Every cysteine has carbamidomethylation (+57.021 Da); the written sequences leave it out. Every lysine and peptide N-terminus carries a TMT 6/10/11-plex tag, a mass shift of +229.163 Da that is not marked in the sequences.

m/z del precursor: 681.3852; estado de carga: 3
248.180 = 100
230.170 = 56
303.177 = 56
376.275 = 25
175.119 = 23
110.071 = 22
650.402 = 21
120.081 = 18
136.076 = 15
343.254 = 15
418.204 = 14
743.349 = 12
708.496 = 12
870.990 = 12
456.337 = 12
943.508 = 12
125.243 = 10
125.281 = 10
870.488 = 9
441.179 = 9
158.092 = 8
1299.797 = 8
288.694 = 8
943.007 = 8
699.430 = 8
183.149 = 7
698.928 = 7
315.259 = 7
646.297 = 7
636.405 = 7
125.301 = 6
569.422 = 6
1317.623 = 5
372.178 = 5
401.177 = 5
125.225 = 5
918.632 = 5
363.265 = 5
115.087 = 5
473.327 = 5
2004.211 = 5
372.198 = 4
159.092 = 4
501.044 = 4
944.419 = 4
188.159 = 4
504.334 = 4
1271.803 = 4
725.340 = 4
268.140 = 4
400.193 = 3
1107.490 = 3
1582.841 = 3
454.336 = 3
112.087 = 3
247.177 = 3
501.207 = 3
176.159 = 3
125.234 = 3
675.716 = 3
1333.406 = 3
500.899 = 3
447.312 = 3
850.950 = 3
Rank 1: ILIRPIYSNPPMN[+0.9840]GAR, very strong
Modifications: deamidation on N13
Formula: C89[13C]4H153N24[15N]O24S
Theoretical neutral mass: 2041.1346 Da
Share of listed intensity explained: 54%
Protein: Aspartate aminotransferase (got2b, A0A8C5BWP0)
Precursor neutral mass: 2041.134 Da
Order not shown by the fragments: P5-I6, S8-N9, P11-M12, G14-A15
Peak annotations: 175.119 -> y1 | 303.177 -> y3 | 418.204 -> y4 | 646.297 -> y6 | 743.349 -> y7 | 372.178 -> y7(2+) | 944.419 -> y9 | 1107.490 -> y10 | 1317.623 -> y12 | 343.254 -> b1 | 456.337 -> b2 | 569.422 -> b3 | 363.265 -> b4(2+) | 1299.797 -> b9 | 650.402 -> b9(2+) | 698.928 -> b10(2+) | 870.488 -> b13(2+) | 158.092 -> y1-17 | 400.193 -> y4-18 | 401.177 -> y4-17 | 708.496 -> b4-17 | 918.632 -> b6-17 | 315.259 -> a1 | 1271.803 -> a9 | 441.179 -> internal PPMN[+0.9840] | 112.087 -> imm. R-17 | 136.076 -> imm. Y | 230.170 -> cleaved tag | 699.430 -> b10(2+) 13C | 870.990 -> b13(2+) 13C

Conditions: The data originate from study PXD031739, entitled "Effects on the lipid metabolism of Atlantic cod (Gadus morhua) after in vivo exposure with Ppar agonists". Organism of origin: Gadus morhua. Conditions of this sample: material: liver. Cleaved with trypsin. Fragment spectra were generated by HCD and measured on Q Exactive.